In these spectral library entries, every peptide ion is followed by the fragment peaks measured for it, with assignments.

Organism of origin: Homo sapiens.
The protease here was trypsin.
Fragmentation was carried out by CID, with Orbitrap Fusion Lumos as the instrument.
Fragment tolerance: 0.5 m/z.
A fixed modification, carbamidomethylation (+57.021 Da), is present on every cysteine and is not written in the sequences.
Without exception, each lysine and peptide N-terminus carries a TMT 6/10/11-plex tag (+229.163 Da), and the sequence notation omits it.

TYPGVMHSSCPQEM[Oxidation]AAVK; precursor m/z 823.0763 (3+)
'376.3' '10' = y1 | '475.4' '9' = y2 | '508.6' '8' = b7^2 | '546.5' '8' = y3 | '552.0' '7' = b8^2 | '560.1' '14' = y8^2 | '586.6' '8' = b9-H2O^2 | '595.5' '6' = b9^2
'617.5' '9' = y4 | '621.1' '5' | '661.7' '8' | '666.6' '15' = b10-H2O^2 | '675.7' '17' = b10^2 | '747.5' '6' | '759.5' '6' | '764.4' '7' = y5
'787.5' '11' | '788.4' '9' | '791.4' '15' | '795.4' '6' = y12^2 | '796.1' '30' | '802.2' '100' | '803.1' '5' | '805.5' '8'
'811.6' '7' | '814.5' '5' | '852.9' '10' | '878.6' '10' = b6 | '879.5' '8' | '926.5' '7' | '961.9' '11' = b15^2 | '988.1' '9'
'997.5' '13' | '1015.6' '6' = b7 | '1046.9' '13' = b17^2 | '1054.6' '7' | '1055.7' '5' | '1118.7' '14' = y8 | '1119.8' '14' | '1350.7' '6'
Estimated confidence: 0.99

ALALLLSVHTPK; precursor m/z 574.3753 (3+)
'347.5' '14' | '356.5' '7' | '376.3' '14' = y1 | '377.3' '3' = y1 isotope | '413.0' '3' | '447.6' '11' = b7-H2O^2 | '456.7' '3' | '473.4' '38' = y2
'474.4' '13' = y2 isotope | '497.1' '4' | '508.3' '2' | '530.5' '2' | '556.5' '6' | '560.1' '5' | '560.9' '4' | '562.7' '6'
'565.8' '4' | '568.8' '100' = p-H2O^3 | '598.5' '4' = b4 | '599.5' '2' | '602.5' '5' | '603.4' '7' | '611.3' '5' | '616.3' '2'
'624.9' '10' = b10^2 | '625.5' '37' | '693.5' '3' | '694.5' '2' | '711.5' '13' = b5 or y4 | '712.5' '9' | '783.0' '3' | '824.7' '2' = b6
'825.6' '3' | '868.6' '2' | '893.7' '4' = b7-H2O | '894.7' '4' | '911.7' '3' = b7 | '912.6' '3' | '992.8' '7' | '993.7' '9'
Estimated confidence: 0.99

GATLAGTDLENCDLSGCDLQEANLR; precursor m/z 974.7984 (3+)
'402.3' '29' = y3 | '473.4' '28' = y4 | '572.4' '33' = b4 | '602.4' '56' = y5 | '603.4' '19' = y5 isotope | '643.5' '42' = b5 | '717.2' '29' = b12^2 | '730.5' '44' = y6
'731.5' '19' = y6 isotope | '765.8' '17' | '774.7' '20' = b13^2 | '801.6' '23' = b7 | '826.2' '16' = y14^2 | '831.3' '24' = b14^2 | '843.6' '15' = y7 | '865.8' '17'
'874.5' '16' | '875.1' '33' | '883.6' '15' | '916.6' '17' = b8 | '958.6' '24' = y8 | '963.6' '15' | '1029.7' '28' = b9 | '1030.7' '15' = b9 isotope
'1097.7' '14' | '1158.7' '54' = b10 | '1159.7' '41' = b10 isotope | '1175.6' '56' = y10 | '1176.6' '45' = y10 isotope | '1217.2' '17' | '1226.1' '75' | '1261.5' '43' = b22^2
'1262.6' '53' = y11 | '1263.7' '36' = y11 isotope | '1272.7' '22' = b11 | '1273.8' '15' = b11 isotope | '1318.5' '16' = b23^2 or y24^2 | '1375.3' '100' | '1660.8' '20' = b14 | '1661.8' '28'
Estimated confidence: 0.99

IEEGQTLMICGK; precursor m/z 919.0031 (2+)
'343.3' '28' = b1 | '472.4' '46' = b2 | '593.4' '94' = y3 | '594.4' '36' = y3 isotope | '601.4' '57' = b3 | '602.4' '29' = b3 isotope | '706.5' '53' = y4 | '707.5' '34'
'786.5' '33' = b5 | '787.4' '39' | '812.6' '28' | '837.5' '65' = y5 | '838.5' '51' | '887.5' '57' = b6 | '888.5' '34' = b6 isotope | '889.6' '30'
'897.7' '52' | '901.5' '31' | '902.3' '41' | '910.8' '70' | '950.6' '35' = y6 | '951.7' '35' | '1000.6' '33' = b7 | '1001.7' '42'
'1051.6' '32' = y7 | '1052.7' '57' | '1131.7' '48' = b8 | '1132.7' '77' | '1236.7' '48' = y9 | '1237.7' '100' | '1244.7' '28' = b9 | '1245.7' '69'
'1366.8' '70' | '1495.8' '95' | '1608.9' '33' | '1679.9' '76' | '1680.9' '73' | '1681.9' '32' | '1683.0' '59' | '1683.9' '38'
Estimated confidence: 0.99

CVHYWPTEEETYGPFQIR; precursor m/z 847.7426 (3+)
'313.8' '16' = b3^2 | '395.4' '22' = b4^2 | '474.4' '25' | '488.5' '43' = b5^2 | '626.4' '30' = b3 | '652.1' '30' = b8^2 | '660.4' '43' = y5 | '661.4' '18' = y5 isotope
'716.6' '33' = b9^2 | '717.5' '100' = y6 | '718.4' '45' = y6 isotope | '775.3' '34' | '781.2' '73' = b10^2 | '783.9' '35' = y13^2 | '784.5' '63' | '789.5' '43' = b4
'790.4' '20' = b4 isotope | '822.4' '26' = b11-H2O^2 | '823.0' '52' | '831.8' '46' = b11^2 | '877.3' '32' = y14^2 | '880.5' '43' = y7 | '881.5' '28' = y7 isotope | '899.4' '17'
'904.3' '50' | '913.3' '29' = b12^2 | '941.4' '17' = b13^2 | '942.0' '49' | '975.5' '86' = b5 | '976.5' '60' = b5 isotope | '981.5' '34' = y8 | '982.6' '26' = y8 isotope
'1110.6' '20' = y9 | '1111.6' '15' = y9 isotope | '1128.0' '24' = b16^2 | '1184.6' '22' | '1239.7' '20' = y10 | '1240.6' '16' = y10 isotope | '1566.8' '29' = y13 | '1567.7' '44'
Estimated confidence: 0.99

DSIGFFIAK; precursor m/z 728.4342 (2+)
'230.2' '13' | '345.3' '30' = b1 | '376.3' '54' = y1 | '404.3' '11' = a2 | '432.3' '38' = b2 | '447.3' '56' = y2 | '517.4' '26' = a3 | '545.4' '41' = b3
'560.4' '42' = y3 | '602.4' '36' = b4 | '649.6' '9' | '664.3' '8' | '696.5' '16' | '704.6' '25' | '707.5' '57' = y4 | '708.6' '18' = y4 isotope
'710.5' '22' | '711.6' '17' | '713.6' '12' | '719.5' '47' = p-H2O^2 | '721.5' '10' = a5 | '749.4' '42' = b5 | '854.6' '29' = y5 | '868.6' '11' = a6
'896.6' '50' = b6 | '904.1' '11' | '905.1' '9' | '911.6' '100' = y6 | '928.6' '8' | '1009.7' '48' = b7 | '1024.7' '26' = y7 | '1080.7' '35' = b8
'1098.7' '9' | '1111.8' '49' = y8 | '1226.8' '17' | '1297.8' '43' | '1298.8' '49' | '1299.7' '15' | '1300.8' '31' | '1301.8' '35'
Estimated confidence: 0.99